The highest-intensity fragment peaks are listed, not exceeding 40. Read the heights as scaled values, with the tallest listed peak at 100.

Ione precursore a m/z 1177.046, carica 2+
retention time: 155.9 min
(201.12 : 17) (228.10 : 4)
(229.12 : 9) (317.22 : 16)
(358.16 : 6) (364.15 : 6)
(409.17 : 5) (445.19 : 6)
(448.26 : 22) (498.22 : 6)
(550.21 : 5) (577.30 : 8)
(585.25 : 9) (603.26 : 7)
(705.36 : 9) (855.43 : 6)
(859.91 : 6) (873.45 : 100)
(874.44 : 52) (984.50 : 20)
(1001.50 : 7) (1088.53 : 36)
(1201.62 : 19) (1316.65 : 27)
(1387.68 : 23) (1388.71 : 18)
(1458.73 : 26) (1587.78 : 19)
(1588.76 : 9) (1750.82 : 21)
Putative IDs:
1. DLESSAYEAADLSQPAQEMGLK (high)
Molecular formula: C99H157N25O39S; Matched intensity: 81%; Cleavages seen: 16 of 21; Precursor neutral mass: 2352.077 Da
Peak annotations:
201.12	a2
229.12	b2
317.22	y3
358.16	b3
364.15	int. AYE
409.17	int. SSAY
445.19	b4
448.26	y4
577.30	y5
585.25	b6-H2O
603.26	b6
705.36	y6
855.43	y8-H2O
873.45	y8
984.50	y9-NH3
1001.50	y9
1088.53	y10
1201.62	y11
1316.65	y12
1387.68	y13
1458.73	y14
1587.78	y15
1750.82	y16

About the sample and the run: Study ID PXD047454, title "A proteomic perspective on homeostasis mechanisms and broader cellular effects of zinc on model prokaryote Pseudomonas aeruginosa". Taxonomy: Pseudomonas aeruginosa PAO1. Sample conditions: material: cells; medium: M9 minimal medium; time: 16 h (mid-log phase). Enzyme: trypsin. The measurements were made on Q Exactive.